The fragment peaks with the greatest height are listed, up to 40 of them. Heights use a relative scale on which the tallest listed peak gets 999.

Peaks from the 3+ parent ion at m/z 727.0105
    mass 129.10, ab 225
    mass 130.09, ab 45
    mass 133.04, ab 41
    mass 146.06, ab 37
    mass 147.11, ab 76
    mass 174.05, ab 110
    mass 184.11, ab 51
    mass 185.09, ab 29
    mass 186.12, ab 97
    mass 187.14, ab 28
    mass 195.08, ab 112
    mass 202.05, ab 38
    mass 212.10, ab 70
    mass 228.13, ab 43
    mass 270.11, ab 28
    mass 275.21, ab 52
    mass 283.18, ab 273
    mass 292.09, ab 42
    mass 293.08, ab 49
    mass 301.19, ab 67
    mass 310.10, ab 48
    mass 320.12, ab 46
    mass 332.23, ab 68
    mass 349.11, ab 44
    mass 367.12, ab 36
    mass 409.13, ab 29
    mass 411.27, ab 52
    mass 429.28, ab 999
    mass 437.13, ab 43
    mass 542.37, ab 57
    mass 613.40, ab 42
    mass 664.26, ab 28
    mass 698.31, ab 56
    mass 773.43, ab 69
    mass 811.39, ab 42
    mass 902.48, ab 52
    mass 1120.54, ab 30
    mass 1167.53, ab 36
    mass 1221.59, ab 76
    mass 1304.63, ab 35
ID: NPDGSLNLM[+15.9949]TW[+31.9898]EC[+57.0215]AIPGKK
Chance of being right: 90%
Other candidates: none found
PTMs: oxidation on M9, dioxidation on W11 and carbamidomethylation on C13 | Formula: C92H147N25O32S2 | Theoretical neutral mass: 2178.0085 Da | Matched intensity: 83% | Bond coverage: 13 of 18 | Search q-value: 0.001 | From protein: SFRICE_003562 (LOC118268950, A0A2H1VQQ8) | Location: 31-49 | Organism: Spodoptera frugiperda
Marked peaks:
429.28,y(4)+
283.18,internal PGK
129.10,y(1)-H2O+
195.08,b(2)-NH3+
186.12,internal GK
147.11,y(1)+
1221.59,y(10)+
212.10,b(2)+
773.43,y(7)+
332.23,y(3)+
542.37,y(5)+
698.31,b(7)+
411.27,y(4)-H2O+
275.21,y(2)+
902.48,y(8)+
184.11,a(2)+
310.10,b(3)-NH3+
320.12,internal TW[+31.9898]
130.09,y(1)-NH3+
228.13,internal LN
811.39,b(8)+
613.40,y(6)+
133.04,immonium C(cam)
367.12,b(4)-NH3+
1304.63,y(11)-CH4SO+
1120.54,y(9)+
270.11,internal PDG

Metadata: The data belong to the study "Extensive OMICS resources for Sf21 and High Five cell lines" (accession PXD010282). Species listed for the study: Spodoptera frugiperda and Trichoplusia ni. Enzyme: trypsin. Fragments with a clear isotope pattern were recalculated as singly charged ions.